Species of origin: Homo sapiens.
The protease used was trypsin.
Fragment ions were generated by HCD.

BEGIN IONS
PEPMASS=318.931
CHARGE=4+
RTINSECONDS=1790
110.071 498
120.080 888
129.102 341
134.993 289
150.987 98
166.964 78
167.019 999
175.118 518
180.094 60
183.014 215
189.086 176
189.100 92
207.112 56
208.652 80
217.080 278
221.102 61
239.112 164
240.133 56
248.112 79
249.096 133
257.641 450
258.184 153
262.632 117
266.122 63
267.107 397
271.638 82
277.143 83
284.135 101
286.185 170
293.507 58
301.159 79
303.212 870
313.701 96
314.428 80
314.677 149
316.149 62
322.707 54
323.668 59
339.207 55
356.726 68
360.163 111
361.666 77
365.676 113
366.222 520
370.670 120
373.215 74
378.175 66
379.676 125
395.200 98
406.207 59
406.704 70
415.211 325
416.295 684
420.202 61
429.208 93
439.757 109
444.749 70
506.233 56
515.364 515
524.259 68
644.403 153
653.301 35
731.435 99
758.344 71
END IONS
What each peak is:
m/z 175.12: y1
m/z 303.21: y2
m/z 416.30: y3
m/z 208.65: y3^2+
m/z 515.36: y4
m/z 258.18: y4^2+
m/z 644.40: y5
m/z 322.71: y5^2+
m/z 731.44: y6
m/z 366.22: y6^2+
m/z 439.76: y7^2+
m/z 293.51: y7^3+
m/z 267.11: b2
m/z 395.20: b3
m/z 271.64: b4^2+
m/z 758.34: b6
m/z 379.68: b6^2+
m/z 429.21: b7^2+
m/z 286.19: y2-NH3
m/z 313.70: y5-H2O^2+
m/z 249.10: b2-H2O
m/z 378.18: b3-NH3
m/z 189.10: b3-H2O^2+
m/z 524.26: b4-H2O
m/z 262.63: b4-H2O^2+
m/z 370.67: b6-H2O^2+
m/z 420.20: b7-H2O^2+
m/z 239.11: a2
m/z 314.43: parent-H2O^4+
m/z 314.68: parent-NH3^4+
m/z 189.09: int(SE-CO)
m/z 217.08: int(SE)
m/z 316.15: int(SEV)
m/z 110.07: imm H
m/z 120.08: imm F
Peptide matches:
1. HEKFSEVLKR | high
Theoretical neutral mass: 1271.6986 Da; Bond coverage: 8 of 9; Protein match: Creatine kinase B-type (CKB, P12277); Protein positions: 305-314; Species: Homo sapiens; Measured neutral mass: 1271.695 Da; Order not fixed by the main ion series: H1-E2